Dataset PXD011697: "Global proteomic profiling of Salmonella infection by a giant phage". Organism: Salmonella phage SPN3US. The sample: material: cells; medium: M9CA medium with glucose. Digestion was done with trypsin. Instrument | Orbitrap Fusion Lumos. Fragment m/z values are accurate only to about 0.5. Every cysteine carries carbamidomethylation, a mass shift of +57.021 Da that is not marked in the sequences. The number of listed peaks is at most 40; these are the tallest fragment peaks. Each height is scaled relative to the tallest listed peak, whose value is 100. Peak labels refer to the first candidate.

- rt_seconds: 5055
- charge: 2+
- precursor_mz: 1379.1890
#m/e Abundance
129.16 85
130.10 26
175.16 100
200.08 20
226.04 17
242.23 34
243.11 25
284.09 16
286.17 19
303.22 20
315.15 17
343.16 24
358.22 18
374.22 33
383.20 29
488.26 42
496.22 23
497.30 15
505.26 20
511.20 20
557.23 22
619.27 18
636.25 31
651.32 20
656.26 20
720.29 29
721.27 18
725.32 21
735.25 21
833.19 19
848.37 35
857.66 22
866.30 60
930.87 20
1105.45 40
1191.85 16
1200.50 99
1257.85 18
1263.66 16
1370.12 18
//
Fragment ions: y1+ 175.16, b2-NH3+ 226.04, b2+ 243.11, y2-NH3+ 286.17, y2+ 303.22, b3+ 358.22, y3+ 374.22, y4+ 505.26, b5+ 557.23, y5-NH3+ 619.27, y5+ 636.25, b6+ 656.26, y6+ 735.25, y7+ 848.37, y14++ 866.30, y15++ 930.87, y9+ 1105.45, y20++ 1200.50, p-H2O++ 1370.12
Rank 1: LEDAQVQLENNRLEQELVMMAQR
Match confidence: high, 99%
Alternative assignments: nothing close
Mods: none
Monoisotopic mass: 2756.3585 Da
Explained intensity: 55%